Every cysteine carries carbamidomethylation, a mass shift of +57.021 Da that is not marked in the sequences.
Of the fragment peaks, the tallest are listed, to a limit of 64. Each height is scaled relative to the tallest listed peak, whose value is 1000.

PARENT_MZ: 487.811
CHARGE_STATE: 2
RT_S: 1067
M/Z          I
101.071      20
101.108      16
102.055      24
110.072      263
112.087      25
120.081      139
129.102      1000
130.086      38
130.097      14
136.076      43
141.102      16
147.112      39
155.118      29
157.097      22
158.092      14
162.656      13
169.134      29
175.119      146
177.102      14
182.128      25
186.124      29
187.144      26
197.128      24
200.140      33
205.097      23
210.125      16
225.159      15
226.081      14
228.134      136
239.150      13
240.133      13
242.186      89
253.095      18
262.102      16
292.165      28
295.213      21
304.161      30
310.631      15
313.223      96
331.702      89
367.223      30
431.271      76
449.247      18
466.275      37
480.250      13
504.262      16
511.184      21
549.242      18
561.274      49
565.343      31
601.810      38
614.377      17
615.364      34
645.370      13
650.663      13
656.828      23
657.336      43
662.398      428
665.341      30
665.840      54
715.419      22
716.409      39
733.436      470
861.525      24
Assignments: 175.119 = y(1), 466.275 = y(3), 565.343 = y(4), 662.398 = y(5), 331.702 = y(5)^2, 733.436 = y(6), 367.223 = y(6)^2, 861.525 = y(7), 431.271 = y(7)^2, 242.186 = b(2), 313.223 = b(3), 158.092 = y(1)-17, 449.247 = y(3)-17, 645.370 = y(5)-17, 716.409 = y(6)-17, 225.159 = b(2)-17, 295.213 = b(3)-18, 197.128 = b(4)-17^2, 200.140 = KA internal, 292.165 = YK internal, 101.108 = immonium K, 112.087 = immonium R-17, 136.076 = immonium Y
ID: IKAPVYKR
Assignment confidence: 0.99
Modified residues: none | Theoretical neutral mass: 973.6073 Da | Bond coverage: 6 of 7 | Species: Homo sapiens | Measured neutral mass: 973.607 Da | Order not shown by the fragments: Y6-K7

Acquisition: Source species: Homo sapiens. For digestion, trypsin was used. Acquisition: HCD on Orbitrap Exploris 240.